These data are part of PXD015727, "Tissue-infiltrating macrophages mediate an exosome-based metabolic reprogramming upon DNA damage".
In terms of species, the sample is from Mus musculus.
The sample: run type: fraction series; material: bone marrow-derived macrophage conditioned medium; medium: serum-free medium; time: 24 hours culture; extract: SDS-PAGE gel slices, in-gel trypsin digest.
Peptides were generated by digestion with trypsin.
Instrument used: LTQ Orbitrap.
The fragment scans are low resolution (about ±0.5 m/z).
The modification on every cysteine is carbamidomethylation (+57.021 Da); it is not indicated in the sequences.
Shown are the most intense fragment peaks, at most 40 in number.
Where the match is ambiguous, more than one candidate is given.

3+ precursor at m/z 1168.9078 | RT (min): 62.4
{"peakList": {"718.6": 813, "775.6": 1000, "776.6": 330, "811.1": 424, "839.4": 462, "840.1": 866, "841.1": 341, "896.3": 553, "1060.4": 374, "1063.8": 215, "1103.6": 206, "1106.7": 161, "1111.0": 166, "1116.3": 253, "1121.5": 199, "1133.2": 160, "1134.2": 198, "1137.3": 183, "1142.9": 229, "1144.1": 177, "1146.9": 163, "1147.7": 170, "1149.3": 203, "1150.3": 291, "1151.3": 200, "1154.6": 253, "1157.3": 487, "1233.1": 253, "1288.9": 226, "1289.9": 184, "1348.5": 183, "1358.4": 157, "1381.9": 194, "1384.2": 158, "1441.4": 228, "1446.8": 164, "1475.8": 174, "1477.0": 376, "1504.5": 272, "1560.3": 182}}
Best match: EAGELDESVLELTSQILGANPDFATLWNCRR
Probability: 0.60
Alternatives: none of these, 0.40
Precursor neutral mass: 3503.702 Da
What each peak is: y11^2 = 718.6; y12^2 = 775.6; y13^2 = 811.1; y14^2 = 839.4; y15^2 = 896.3; y18^2 = 1060.4; y19^2 = 1111.0; b11-18 = 1154.6